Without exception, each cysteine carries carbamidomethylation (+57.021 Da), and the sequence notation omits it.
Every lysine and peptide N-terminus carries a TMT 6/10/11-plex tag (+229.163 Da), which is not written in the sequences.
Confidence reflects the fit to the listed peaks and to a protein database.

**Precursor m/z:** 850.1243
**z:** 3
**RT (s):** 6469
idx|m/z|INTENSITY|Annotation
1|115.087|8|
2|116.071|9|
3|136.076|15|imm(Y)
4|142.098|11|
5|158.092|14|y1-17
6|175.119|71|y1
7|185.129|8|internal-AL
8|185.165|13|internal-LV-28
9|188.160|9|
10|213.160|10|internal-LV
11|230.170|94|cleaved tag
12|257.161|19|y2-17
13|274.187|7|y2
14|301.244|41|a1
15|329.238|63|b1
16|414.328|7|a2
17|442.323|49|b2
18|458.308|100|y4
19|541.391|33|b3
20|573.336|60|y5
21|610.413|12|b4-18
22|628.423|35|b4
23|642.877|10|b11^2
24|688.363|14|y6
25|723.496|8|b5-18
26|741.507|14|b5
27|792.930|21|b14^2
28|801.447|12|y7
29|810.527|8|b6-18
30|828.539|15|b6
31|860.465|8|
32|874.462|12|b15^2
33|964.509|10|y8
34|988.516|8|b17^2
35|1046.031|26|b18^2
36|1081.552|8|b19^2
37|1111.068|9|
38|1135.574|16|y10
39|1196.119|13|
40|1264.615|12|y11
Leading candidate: VLVSLSAGGRDEGNYLDDALVR
ID confidence: 99%
Alternative assignments: none close
Calculated monoisotopic mass: 2547.3496 Da; Precursor mass error: +0.6 ppm; Cleavages seen: 16 of 21; Organism: Homo sapiens; Neutral mass: 2547.351 Da; Order not fixed by the main ion series: A7-D11, G13-N14

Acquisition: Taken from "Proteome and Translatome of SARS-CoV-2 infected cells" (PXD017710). The sample was obtained from Homo sapiens. Sample conditions: run type: fraction series; material: cells; fraction: 4. The digesting enzyme was trypsin. MS2 spectra: HCD, acquired on Q Exactive HF.